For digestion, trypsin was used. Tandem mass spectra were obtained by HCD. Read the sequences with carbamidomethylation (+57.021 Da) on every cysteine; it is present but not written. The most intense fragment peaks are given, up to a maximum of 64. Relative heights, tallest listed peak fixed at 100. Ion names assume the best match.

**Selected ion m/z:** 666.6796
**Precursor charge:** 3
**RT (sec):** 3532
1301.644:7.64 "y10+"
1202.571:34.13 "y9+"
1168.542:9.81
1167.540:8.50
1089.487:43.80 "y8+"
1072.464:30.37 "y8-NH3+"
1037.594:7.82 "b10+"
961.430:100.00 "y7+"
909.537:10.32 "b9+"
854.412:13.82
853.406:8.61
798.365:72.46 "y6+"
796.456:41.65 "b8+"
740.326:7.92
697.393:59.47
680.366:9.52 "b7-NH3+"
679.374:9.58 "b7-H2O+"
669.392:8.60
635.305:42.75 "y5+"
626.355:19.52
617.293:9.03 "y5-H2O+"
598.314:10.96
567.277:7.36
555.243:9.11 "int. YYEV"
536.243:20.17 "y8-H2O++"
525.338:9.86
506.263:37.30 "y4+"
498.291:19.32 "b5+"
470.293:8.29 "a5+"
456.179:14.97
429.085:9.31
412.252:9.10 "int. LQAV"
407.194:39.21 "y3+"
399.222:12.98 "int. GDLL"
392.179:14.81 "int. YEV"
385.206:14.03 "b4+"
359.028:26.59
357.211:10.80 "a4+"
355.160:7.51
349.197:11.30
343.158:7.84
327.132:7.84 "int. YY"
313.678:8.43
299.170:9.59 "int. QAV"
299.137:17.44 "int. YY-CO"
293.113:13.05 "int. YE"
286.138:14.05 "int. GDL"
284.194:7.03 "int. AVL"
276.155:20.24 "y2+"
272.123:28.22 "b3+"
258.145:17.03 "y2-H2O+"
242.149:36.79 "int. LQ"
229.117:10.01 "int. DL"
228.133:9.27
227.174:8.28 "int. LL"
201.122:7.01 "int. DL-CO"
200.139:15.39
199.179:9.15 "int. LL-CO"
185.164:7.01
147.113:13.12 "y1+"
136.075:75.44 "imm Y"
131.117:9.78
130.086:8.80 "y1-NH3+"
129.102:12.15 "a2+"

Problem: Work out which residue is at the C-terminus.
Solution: Lysine, i.e. K.

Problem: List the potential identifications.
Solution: VGDLLQAVLQYYEVMEK (99%)

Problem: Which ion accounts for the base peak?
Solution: The m/z 961.430 peak is y7+, meaning the last 7 residues (YYEVMEK), charge 1+.